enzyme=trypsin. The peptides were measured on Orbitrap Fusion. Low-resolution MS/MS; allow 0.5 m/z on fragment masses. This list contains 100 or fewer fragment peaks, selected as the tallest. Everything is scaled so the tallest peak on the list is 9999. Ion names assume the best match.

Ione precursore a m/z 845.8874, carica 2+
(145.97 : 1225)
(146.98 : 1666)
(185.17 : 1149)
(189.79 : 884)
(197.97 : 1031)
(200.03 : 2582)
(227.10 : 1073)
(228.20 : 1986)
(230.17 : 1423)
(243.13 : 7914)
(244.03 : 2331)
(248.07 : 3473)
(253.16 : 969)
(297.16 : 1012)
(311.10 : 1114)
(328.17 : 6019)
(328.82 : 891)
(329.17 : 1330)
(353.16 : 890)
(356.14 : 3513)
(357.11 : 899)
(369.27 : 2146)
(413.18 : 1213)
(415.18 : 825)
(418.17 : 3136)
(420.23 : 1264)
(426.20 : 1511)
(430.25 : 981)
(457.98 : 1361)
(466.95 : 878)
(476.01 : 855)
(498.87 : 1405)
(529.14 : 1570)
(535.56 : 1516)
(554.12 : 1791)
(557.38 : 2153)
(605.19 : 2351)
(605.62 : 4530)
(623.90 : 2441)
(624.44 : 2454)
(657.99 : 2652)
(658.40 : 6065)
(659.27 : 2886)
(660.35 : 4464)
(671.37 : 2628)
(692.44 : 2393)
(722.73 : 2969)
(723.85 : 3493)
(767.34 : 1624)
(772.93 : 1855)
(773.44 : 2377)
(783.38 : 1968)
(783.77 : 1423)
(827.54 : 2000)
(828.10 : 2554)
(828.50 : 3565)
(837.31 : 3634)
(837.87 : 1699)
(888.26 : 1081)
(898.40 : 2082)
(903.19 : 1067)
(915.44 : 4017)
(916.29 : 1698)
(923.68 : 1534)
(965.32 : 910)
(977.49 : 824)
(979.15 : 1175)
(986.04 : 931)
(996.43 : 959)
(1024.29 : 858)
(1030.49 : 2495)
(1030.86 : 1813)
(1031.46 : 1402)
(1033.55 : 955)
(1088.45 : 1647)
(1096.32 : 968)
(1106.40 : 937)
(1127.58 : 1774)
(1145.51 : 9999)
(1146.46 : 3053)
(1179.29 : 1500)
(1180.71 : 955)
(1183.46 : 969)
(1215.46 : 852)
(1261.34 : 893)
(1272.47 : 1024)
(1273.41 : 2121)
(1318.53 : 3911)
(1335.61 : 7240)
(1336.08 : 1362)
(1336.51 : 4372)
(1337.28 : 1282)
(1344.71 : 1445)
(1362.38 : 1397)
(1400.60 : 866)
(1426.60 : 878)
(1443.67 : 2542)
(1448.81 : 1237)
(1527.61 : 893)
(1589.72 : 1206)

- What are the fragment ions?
  658.40 = b6; 837.31 = p-H2O 2+; 659.27 = b6 isotope; 200.03 = b2; 605.19 = y5; 146.98 = y1; 529.14 = b5; 1344.71 = b12; 311.10 = b3-H2O; 430.25 = a4; 1033.55 = y9; 1527.61 = b14-NH3; 1215.46 = b11

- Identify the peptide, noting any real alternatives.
  1. AKEEAEEVAEEEAEK, probability 98%

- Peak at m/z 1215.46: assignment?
  m/z 1215.46 is due to b11, that is, the first 11 residues (AKEEAEEVAEE), charge 1+.